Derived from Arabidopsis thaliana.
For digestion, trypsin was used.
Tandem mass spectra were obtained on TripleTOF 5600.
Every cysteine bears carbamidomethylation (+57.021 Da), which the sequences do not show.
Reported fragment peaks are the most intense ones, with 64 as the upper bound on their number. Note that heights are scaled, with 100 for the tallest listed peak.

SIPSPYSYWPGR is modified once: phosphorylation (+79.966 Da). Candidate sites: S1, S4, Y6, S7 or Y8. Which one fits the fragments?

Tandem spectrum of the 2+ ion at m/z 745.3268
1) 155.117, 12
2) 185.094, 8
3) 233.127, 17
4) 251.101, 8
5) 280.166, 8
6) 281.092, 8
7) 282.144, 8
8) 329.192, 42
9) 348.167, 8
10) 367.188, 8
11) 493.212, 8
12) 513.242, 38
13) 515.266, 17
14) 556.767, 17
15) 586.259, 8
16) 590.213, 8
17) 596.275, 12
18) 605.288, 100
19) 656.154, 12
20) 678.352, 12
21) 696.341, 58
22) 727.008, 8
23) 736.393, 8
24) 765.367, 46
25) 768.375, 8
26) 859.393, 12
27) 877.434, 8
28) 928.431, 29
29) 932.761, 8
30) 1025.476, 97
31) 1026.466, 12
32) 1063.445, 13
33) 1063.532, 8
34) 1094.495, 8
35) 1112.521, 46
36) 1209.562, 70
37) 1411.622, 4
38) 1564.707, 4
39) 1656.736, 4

The modified residue is S1: S[+79.9663]IPSPYSYWPGR. The ion evidence from y(10)++ at 605.288, y(9) at 1112.521 and y(10) at 1209.562 matches a modified S1 and not a modification on S4. Localization to S1 is in line with y(10)++ at 605.288, y(8) at 1025.476 and y(10) at 1209.562; localization to Y6 is not. S1 fits y(10)++ at 605.288, y(8) at 1025.476 and y(10) at 1209.562; the alternative, S7, fails to.

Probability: 99%
Peak assignments: int. YS = 251.101, b(3)-H3PO4 = 280.166, b(2) = 281.092, int. PSP = 282.144, y(3) = 329.192, y(8)++ = 513.242, y(4) = 515.266, y(9)++ = 556.767, y(10)-H2O++ = 596.275, y(10)++ = 605.288, prec-H3PO4++ = 696.341, y(6) = 765.367, y(7) = 928.431, y(8) = 1025.476, y(9)-H2O = 1094.495, y(9) = 1112.521, y(10) = 1209.562